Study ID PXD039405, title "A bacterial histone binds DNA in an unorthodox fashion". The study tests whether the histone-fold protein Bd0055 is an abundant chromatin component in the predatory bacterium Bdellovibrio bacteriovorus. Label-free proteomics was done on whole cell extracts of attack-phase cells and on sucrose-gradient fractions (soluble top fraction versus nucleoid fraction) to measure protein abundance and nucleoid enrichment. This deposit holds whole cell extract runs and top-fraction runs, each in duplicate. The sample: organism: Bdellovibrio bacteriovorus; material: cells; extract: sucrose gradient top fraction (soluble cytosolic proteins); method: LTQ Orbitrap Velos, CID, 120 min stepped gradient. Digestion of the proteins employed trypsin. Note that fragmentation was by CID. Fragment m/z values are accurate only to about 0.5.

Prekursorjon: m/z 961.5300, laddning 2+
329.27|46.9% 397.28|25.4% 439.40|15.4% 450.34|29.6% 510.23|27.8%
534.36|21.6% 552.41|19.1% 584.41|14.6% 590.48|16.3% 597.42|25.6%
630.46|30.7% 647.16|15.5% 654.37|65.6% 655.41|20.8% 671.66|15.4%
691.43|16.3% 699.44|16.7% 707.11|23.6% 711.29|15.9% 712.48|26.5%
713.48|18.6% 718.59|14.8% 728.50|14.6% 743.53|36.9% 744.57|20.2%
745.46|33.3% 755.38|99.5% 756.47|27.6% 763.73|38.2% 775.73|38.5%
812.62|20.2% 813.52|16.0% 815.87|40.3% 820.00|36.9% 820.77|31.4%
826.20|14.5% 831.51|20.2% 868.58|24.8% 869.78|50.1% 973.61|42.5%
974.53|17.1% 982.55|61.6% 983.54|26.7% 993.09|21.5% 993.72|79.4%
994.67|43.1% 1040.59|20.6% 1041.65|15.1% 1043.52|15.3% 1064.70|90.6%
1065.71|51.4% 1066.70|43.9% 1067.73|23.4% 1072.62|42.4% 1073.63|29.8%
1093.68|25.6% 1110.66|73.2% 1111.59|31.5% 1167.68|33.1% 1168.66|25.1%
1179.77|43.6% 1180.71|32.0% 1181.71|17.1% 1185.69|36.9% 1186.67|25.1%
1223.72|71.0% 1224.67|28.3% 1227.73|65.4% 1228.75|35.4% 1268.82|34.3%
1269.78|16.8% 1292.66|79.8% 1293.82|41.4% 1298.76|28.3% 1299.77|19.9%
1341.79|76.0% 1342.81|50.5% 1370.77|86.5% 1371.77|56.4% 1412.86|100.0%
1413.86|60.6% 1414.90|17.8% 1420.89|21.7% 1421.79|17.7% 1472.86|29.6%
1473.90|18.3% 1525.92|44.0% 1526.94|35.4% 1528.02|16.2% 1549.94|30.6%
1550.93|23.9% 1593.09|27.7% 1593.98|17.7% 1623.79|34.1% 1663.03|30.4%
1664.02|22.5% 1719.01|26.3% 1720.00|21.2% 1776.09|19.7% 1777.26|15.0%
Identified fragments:
450.34 → y4+
597.42 → y5+ +F
654.37 → y6+ +G
755.38 → y7+ +T
868.58 → y8+ +I
982.55 → y9+ +N
1110.66 → y10+ +Q
1223.72 → y11+ +L
1370.77 → y12+ +F
439.40 → b4+
552.41 → b5+ +I
699.44 → b6+ +F
812.62 → b7+ +L
1167.68 → b10+ +QNI
1268.82 → b11+ +T
1472.86 → b13+ +GF
1719.01 → b15+ +M(+15.99)V
534.36 → b5-H2O+
1776.09 → b16+ or y16-NH3+
655.41 → y6+ isotope
756.47 → y7+ isotope
983.54 → y9+ isotope
1111.59 → y10+ isotope
1168.66 → b10+ isotope
1224.67 → y11+ isotope
1269.78 → b11+ isotope
1371.77 → y12+ isotope
1473.90 → b13+ isotope
1720.00 → b15+ isotope
Suggested sequence: EVPLIFLQNITGFM(+15.99)VGK
Estimated probability: 99%
Next best: none found
PTMs: oxidation on M14 | Cleavages seen: 11 of 16 | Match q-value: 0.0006 | Precursor neutral mass: 1921.045 Da